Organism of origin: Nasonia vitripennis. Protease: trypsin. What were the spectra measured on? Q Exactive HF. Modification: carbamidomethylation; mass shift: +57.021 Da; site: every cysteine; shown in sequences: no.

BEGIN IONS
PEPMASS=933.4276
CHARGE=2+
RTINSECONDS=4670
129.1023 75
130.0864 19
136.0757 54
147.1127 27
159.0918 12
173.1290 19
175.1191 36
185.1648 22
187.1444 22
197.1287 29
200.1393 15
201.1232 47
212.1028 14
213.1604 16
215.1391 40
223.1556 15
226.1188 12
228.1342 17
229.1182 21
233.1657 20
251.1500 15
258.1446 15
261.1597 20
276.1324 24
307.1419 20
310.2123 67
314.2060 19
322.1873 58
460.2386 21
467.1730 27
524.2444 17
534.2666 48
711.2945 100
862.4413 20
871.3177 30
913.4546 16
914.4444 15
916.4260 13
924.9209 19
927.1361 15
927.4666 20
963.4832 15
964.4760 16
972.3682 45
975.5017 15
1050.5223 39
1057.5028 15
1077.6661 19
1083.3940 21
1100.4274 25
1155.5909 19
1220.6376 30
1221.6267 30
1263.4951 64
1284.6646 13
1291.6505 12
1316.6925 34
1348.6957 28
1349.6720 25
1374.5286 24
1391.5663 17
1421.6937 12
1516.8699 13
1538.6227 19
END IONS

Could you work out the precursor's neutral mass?
1864.841 Da, the result of (m/z minus 1.00728) times 2.

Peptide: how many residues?
Peptide length = 14 residues.

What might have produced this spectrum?
LTLFQYQTCPFCCK
Confidence in the match: very high

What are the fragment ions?
y1-H2O at 129.1023; y1-NH3 at 130.0864; imm(Y) at 136.0757; y1 at 147.1127; a2 at 187.1444; b2-H2O at 197.1287; b2 at 215.1391; y2 at 307.1419; b3-H2O at 310.2123; y3 at 467.1730; y5 at 711.2945; y6 at 871.3177; y7 at 972.3682; y8 at 1100.4274; y9 at 1263.4951; y10-NH3 at 1374.5286; y11 at 1538.6227

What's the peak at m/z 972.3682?
At m/z 972.3682: y7, corresponding to the last 7 residues (TCPFCCK), charge 1+.